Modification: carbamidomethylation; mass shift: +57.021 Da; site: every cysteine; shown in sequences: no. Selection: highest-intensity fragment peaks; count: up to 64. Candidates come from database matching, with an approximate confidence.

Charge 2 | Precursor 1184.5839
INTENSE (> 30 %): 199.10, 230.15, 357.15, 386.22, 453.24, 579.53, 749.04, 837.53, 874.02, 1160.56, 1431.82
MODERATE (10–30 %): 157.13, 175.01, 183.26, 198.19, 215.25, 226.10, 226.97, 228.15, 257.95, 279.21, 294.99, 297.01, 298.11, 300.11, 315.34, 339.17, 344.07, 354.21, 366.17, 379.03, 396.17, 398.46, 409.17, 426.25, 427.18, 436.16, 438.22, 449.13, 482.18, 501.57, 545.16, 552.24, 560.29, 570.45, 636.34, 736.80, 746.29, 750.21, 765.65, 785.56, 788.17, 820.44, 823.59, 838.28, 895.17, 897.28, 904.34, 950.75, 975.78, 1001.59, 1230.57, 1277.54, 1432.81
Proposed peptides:
1. GVSASSVTFTPSSPLLSSSQEGSR, highly likely
Mods: none | Molecular formula: C99H162N28O39 | Calculated monoisotopic mass: 2367.1554 Da | Matched intensity: 18% | Cleavages seen: 4 of 23 | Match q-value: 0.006 | Measured neutral mass: 2367.153 Da
Labelled peaks:
837.53	y8
1160.56	y11
1431.82	y14
315.34	b4
820.44	y8-17
570.45	b7-18
1432.81	y14 13C

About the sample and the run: The sample analysed here came from Rattus norvegicus. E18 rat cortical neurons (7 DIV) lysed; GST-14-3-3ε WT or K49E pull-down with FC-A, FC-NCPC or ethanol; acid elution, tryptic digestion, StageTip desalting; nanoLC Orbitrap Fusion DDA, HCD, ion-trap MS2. Recorded for this sample: material: cortical neuron lysate; time: 7 days in vitro; extract: GST-14-3-3 epsilon pull-down. Protease: trypsin. Spectra from Orbitrap Fusion. The fragment scans are low resolution (about ±0.5 m/z).